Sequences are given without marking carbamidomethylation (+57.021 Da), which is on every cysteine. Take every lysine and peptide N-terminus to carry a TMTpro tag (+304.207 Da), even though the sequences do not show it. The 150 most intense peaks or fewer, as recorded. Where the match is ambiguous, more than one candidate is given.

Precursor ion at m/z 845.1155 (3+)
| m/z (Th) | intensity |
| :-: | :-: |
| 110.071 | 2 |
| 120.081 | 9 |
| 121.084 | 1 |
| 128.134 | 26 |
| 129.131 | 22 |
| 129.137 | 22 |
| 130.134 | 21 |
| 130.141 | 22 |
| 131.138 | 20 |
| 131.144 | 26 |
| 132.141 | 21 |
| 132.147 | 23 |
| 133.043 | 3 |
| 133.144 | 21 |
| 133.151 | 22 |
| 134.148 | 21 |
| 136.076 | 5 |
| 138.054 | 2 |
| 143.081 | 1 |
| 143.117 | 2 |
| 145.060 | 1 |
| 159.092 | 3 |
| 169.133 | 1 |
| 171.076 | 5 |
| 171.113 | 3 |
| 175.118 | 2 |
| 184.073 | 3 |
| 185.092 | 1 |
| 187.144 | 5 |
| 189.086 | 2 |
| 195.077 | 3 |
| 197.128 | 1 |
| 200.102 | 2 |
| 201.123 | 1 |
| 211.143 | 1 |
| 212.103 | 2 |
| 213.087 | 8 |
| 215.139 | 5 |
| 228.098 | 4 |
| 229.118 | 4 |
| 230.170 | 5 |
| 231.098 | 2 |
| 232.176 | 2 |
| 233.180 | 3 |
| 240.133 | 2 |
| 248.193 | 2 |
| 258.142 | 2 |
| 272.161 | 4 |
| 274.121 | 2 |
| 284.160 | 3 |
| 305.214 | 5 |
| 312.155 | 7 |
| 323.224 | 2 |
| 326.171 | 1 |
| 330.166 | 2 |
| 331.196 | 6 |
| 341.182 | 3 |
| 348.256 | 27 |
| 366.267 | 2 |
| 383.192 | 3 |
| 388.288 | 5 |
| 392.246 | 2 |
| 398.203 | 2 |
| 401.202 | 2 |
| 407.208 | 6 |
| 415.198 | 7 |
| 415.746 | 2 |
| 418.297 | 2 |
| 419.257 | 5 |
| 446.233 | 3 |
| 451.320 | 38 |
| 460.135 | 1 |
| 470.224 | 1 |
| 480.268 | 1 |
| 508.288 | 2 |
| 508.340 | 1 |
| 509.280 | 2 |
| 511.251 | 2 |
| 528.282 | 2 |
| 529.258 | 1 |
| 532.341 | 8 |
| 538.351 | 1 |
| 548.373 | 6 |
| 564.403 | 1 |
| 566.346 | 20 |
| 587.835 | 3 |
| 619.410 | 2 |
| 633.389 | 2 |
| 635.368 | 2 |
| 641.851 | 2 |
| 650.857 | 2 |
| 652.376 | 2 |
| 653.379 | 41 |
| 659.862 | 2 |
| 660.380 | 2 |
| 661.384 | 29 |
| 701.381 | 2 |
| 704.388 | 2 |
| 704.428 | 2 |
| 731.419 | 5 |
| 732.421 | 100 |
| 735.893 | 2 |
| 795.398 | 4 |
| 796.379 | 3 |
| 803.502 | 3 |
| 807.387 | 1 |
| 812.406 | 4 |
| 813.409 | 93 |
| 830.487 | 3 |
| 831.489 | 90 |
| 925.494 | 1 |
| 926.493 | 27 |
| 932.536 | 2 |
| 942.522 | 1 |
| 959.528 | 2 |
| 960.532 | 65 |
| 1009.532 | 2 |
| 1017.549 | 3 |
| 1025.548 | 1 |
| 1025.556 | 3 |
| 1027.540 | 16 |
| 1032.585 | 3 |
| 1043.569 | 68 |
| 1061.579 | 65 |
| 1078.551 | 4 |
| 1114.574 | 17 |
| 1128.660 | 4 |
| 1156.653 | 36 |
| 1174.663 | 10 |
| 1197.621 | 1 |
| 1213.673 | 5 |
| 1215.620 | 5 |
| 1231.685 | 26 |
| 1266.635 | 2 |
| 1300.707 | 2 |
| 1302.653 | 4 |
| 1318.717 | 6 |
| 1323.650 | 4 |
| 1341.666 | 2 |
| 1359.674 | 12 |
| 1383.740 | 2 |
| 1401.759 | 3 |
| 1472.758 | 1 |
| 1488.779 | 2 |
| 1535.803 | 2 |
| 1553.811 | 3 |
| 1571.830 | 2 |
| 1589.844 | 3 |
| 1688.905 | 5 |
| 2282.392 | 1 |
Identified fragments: 451.320: y1 +K, 566.346: y2 +D, 653.379: y3 +S, 813.409: y4 +C, 407.208: y4(2+), 926.493: y5 +I, 1027.540: y6 +T, 1114.574: y7 +S, 1215.620: y8 +T, 1302.653: y9 +S, 1359.674: y10 +G, 1472.758: y11 +L, 419.257: b1 +N, 532.341: b2 +L, 661.384: b3 +E, 732.421: b4 +A, 831.489: b5 +V, 960.532: b6 +E, 1061.579: b7 +T, 1174.663: b8 +L, 1231.685: b9 +G, 1318.717: b10 +S, 635.368: y3-H2O, 795.398: y4-H2O, 796.379: y4-NH3, 398.203: y4-H2O(2+), 1009.532: y6-H2O, 1341.666: y10-H2O, 942.522: b6-H2O, 1043.569: b7-H2O, 1156.653: b8-H2O, 1213.673: b9-H2O, 1300.707: b10-H2O, 1401.759: b11-H2O, 1488.779: b12-H2O, 1589.844: b13-H2O, 633.389: a3, 704.428: a4, 932.536: a6, 143.117: AV-CO internal, 145.060: GS internal, 171.076: ST-H2O internal, 171.113: AV internal, 187.144: TL-CO internal, 189.086: ST internal, 197.128: TL-H2O internal, 201.123: VE-CO internal, 213.087: ET-H2O internal, 215.139: TL internal, 229.118: VE internal, 231.098: ET internal, 240.133: LGS-H2O internal, 258.142: LGS internal, 272.161: TLG internal, 274.121: IC internal, 312.155: VET-H2O internal, 330.166: VET internal, 401.202: AVET internal, 133.043: imm. C(cam), 305.214: cleaved tag, 128.134: reporter, 129.131: reporter, 129.137: reporter, 130.134: reporter, 130.141: reporter, 131.138: reporter, 131.144: reporter, 132.141: reporter, 132.147: reporter, 133.144: reporter, 133.151: reporter, 134.148: reporter
Candidate sequences:
  NLEAVETLGSTSTICSDK (99%)
Modifications: only the fixed ones; Precursor error: +0.3 ppm; Share of listed intensity explained: 84%; Measured neutral mass: 2532.325 Da; Order taken from the database: none

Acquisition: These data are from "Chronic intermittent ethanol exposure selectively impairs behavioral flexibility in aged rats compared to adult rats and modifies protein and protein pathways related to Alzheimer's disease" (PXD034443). The biological source of the sample is Rattus norvegicus. Sample conditions: material: hippocampus; time: aged (70 weeks old at start); tmt mix: ethanol gavage and water gavage rats; fraction: 22. Digestion protease: trypsin. Measured on Q Exactive HF.